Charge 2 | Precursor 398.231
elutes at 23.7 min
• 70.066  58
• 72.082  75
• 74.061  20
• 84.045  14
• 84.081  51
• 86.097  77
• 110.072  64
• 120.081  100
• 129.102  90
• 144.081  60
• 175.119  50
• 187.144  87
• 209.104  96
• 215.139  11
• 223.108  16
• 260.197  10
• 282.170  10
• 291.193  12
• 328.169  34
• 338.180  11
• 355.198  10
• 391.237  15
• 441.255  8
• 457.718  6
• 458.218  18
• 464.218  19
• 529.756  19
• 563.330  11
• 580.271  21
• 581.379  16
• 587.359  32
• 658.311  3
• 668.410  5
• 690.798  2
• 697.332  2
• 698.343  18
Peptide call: AHPVMLK
P(correct): 80%
Lower-ranked matches: anything else, probability 20%
Peak labels: 260.20 is y2; 391.24 is y3; 587.36 is y5; 209.10 is b2; 129.10 is y1-H2O; 328.17 is internal PVM; 441.26 is internal PVML; 70.07 is imm. P; 72.08 is imm. V; 84.08 is imm. K-NH3; 86.10 is imm. L/I; 110.07 is imm. H

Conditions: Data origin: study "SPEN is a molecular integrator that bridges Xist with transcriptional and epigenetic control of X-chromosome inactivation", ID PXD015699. The sample originates from Mus musculus. The sample: material: nuclear extract; extract: GFP-trap immunoprecipitate. The protease used was trypsin. Mass spectrometer: Q Exactive HF-X. Fragmentation method: HCD.